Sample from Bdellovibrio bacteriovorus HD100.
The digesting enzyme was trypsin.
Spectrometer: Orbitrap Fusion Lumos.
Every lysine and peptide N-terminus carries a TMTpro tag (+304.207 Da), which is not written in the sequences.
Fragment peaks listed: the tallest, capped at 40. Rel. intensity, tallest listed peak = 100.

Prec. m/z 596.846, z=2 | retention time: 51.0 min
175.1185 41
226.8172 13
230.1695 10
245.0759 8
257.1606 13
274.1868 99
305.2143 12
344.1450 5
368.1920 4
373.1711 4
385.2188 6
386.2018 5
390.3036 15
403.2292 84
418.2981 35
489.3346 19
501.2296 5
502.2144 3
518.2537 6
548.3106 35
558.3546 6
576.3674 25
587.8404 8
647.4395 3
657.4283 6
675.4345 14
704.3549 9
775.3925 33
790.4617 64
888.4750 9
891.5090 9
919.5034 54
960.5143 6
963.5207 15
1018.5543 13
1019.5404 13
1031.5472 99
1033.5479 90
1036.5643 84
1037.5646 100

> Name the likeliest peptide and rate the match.
IASVDEVR
Confidence: confident
Could also be: nothing close

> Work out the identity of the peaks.
175.1185: y1 | 245.0759: DE internal | 257.1606: y2-17 | 274.1868: y2 | 305.2143: intact tag | 344.1450: VDE internal | 373.1711: ASVD internal | 385.2188: y3-18 | 386.2018: y3-17 | 390.3036: a1 | 403.2292: y3 | 418.2981: b1 | 489.3346: b2 | 501.2296: y4-17 | 518.2537: y4 | 558.3546: b3-18 | 576.3674: b3 | 587.8404: precursor-18^2+ | 647.4395: a4 | 657.4283: b4-18 | 675.4345: b4 | 704.3549: y6 | 775.3925: y7 | 790.4617: b5 | 891.5090: a6 | 919.5034: b6